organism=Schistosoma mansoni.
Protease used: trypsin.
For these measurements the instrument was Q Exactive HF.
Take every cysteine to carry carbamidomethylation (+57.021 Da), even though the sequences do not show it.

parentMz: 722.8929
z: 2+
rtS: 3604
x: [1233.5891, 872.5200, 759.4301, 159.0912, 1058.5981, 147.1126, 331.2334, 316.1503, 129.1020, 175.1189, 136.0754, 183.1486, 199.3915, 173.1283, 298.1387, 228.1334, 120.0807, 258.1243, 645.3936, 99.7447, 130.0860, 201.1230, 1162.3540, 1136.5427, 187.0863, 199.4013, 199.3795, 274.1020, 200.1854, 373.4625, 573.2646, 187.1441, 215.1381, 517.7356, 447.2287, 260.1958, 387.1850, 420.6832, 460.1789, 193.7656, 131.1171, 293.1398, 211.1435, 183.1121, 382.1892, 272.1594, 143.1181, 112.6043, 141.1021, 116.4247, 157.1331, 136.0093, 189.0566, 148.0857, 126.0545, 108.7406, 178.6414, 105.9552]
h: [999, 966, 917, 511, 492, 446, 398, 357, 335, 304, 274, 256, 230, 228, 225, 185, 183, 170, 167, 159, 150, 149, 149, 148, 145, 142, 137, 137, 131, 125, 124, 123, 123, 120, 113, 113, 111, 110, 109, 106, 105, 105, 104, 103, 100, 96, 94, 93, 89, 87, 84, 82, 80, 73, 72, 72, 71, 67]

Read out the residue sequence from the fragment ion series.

The precursor is at m/z 722.8929, its charge is 2+, and its neutral mass is 1443.771 Da.

y series read C-terminus first; origin at water plus a proton (19.018):
y1 147.1126: +128.0948 = K
y2 260.1958: +113.0832 = L/I
y3 331.2334: +71.0376 = A
y(n) 645.3936: +314.1602 = a gap (could be K + W, in either order)
y(n) 759.4301: +114.0365 = N
y(n) 872.5200: +113.0899 = L/I
y(n) 1058.5981: +186.0781 = W
Subtracting the last y ion from MH+: 386.18 = an unassigned stretch

We read the b series from the N-terminus, starting from a proton (1.007):
b2 201.1230: +200.1157 = a gap (could be L/I + S, or T + V, in either order)
b3 316.1503: +115.0273 = D
b4 387.1850: +71.0347 = A
b5 573.2646: +186.0796 = W

Partial sequence: {200.1157}DAWLN{314.1602}ALK. L = Leu or Ile.

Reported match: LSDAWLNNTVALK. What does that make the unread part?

LS weighs 200.116, for the gap of 200.1157.
NTV weighs 314.159, for the gap of 314.1602.
The whole peptide comes to 1443.772 Da, against 1443.771 measured.

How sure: 99%
Fragment matches: y(1)-H2O at 129.1020, y(1)-NH3 at 130.0860, y(1) at 147.1126, imm W at 159.0912, a(2) at 173.1283, b(2)-H2O at 183.1121, b(2) at 201.1230, internal LN at 228.1334, internal AW at 258.1243, y(2) at 260.1958, internal TVA at 272.1594, internal SDA at 274.1020, b(3)-H2O at 298.1387, b(3) at 316.1503, y(3) at 331.2334, b(4) at 387.1850, internal SDAW at 460.1789, b(5) at 573.2646, y(6) at 645.3936, y(7) at 759.4301, y(8) at 872.5200, y(9) at 1058.5981